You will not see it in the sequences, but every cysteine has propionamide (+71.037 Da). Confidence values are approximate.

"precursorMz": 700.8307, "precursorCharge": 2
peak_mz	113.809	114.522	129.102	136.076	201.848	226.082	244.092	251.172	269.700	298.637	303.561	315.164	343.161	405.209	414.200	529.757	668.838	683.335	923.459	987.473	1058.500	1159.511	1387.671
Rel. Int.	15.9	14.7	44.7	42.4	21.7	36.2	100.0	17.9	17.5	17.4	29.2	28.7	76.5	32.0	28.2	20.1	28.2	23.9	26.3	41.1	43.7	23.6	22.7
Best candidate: (+27.99)-SQVAGQM(+15.99)LHGGGSK
Chance of being right: 0.40
Close rivals: something else (0.60)
Neutral mass: 1399.647 Da
Peak identities:
129.10 → y1-H2O
226.08 → b2-H2O
244.09 → b2
315.16 → a3
343.16 → b3
405.21 → y5
414.20 → b4
529.76 → y11 2+
668.84 → precursor-CH4SO 2+
987.47 → y10
1058.50 → y11

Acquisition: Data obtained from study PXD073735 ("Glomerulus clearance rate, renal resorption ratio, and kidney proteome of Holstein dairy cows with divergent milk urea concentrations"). Organism: Bos taurus. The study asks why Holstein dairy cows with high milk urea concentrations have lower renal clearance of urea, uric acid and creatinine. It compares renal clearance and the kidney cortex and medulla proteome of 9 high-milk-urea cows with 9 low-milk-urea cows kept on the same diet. The protease used was trypsin. Instrument | Q Exactive HF.